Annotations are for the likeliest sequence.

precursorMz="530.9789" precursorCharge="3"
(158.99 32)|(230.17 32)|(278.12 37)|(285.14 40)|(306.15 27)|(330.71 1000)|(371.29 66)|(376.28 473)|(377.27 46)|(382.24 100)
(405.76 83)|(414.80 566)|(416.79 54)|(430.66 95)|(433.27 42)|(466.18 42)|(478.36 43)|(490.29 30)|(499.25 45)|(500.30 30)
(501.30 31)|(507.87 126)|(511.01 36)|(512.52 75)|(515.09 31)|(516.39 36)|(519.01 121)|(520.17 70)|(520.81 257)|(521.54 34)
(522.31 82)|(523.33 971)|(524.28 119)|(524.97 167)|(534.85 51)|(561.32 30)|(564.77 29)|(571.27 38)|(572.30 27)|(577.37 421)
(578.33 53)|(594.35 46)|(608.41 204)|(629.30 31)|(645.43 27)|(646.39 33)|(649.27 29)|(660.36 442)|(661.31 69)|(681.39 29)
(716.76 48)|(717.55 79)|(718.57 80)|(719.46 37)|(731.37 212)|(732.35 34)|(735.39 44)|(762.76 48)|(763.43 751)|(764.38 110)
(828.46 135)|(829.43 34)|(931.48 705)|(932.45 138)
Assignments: y1 +K(tmt) at 376.28, y2 +F at 523.33, y3 +H at 660.36, y3++ at 330.71, y4 +A at 731.37, y5 +P at 828.46, y5++ at 414.80, y6++ +W at 507.87, b2 +(tmt)-TF at 478.36, b3 +V at 577.37, b4 +W at 763.43, b4++ at 382.24, b5++ +P at 430.66, b6 +A at 931.48, b7++ +H at 534.85, b8++ +F at 608.41, parent-H2O+++ at 524.97, W immonium at 158.99, y1 isotope at 377.27, y2 isotope at 524.28, b3 isotope at 578.33, y3 isotope at 661.31, y4 isotope at 732.35, b4 isotope at 764.38, y5 isotope at 829.43, b6 isotope at 932.45
ID: (tmt)-TFVWPAHFK(tmt) [0.99]
Modifications: a TMT 6/10/11-plex tag on the N-terminus and a TMT 6/10/11-plex tag on K9 | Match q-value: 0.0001 | Protein match: Zinc finger protein 410 (ZNF410, Q86VK4) | Location: 229-237 | Taxon: Homo sapiens | Observed mass: 1589.915 Da | Order taken from the database: T1-F2

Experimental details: Source species: Homo sapiens. Recorded for this sample: run type: fraction series; strain: Jurkat; material: cells; health: T-cell acute lymphoblastic leukemia cell line; time: 4 hours; tmt channels: vehicle (DMSO) x3, ALV1 1 µM, ALV2 1 µM; fraction: 6. Enzymatic digestion was performed using trypsin. Note that the data were acquired on Orbitrap Fusion Lumos with CID fragmentation. The fragment scans are low resolution (about ±0.5 m/z).